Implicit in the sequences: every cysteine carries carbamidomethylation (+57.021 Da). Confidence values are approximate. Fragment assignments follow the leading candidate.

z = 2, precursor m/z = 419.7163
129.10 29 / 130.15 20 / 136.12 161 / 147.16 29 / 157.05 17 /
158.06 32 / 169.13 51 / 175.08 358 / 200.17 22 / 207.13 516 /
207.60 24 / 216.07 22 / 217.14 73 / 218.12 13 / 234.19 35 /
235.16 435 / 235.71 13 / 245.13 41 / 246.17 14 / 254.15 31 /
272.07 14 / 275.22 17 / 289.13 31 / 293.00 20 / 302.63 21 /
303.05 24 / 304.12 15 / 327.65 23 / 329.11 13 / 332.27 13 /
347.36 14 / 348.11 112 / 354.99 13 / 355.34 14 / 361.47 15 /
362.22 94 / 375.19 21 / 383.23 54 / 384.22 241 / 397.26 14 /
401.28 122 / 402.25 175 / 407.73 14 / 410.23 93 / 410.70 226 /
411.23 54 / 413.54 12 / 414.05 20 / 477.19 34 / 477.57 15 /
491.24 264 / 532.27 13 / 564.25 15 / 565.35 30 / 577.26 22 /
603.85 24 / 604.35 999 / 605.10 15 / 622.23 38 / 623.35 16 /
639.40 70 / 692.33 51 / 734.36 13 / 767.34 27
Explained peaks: {"129.10": "y1-H2O", "136.12": "immonium Y", "147.16": "y1", "207.13": "a2", "217.14": "b2-H2O", "235.16": "b2", "302.63": "y5²⁺", "348.11": "b3", "362.22": "y3", "384.22": "y6²⁺", "410.70": "precursor-H2O²⁺", "477.19": "b4", "491.24": "y4", "604.35": "y5", "692.33": "b6", "767.34": "y6"}
Rank 1: AYIESQK
ID confidence: 99%
Close rivals: none close
Theoretical neutral mass: 837.4232 Da; Precursor error: -6.2 ppm; Share of listed intensity explained: 65%; Bond coverage: 5 of 6; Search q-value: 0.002

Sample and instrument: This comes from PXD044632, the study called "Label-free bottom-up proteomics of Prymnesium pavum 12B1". Sample species: Prymnesium parvum. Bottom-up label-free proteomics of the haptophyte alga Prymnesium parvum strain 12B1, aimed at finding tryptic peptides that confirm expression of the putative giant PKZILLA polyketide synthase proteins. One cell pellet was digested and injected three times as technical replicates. Conditions of this sample: strain: 12B1; material: lyophilized cell pellet; extract: tryptic peptides (urea/SDS lysate). Protein digestion was performed with trypsin. Spectra were recorded on Orbitrap Fusion using CID fragmentation. Low-resolution MS/MS; allow 0.5 m/z on fragment masses.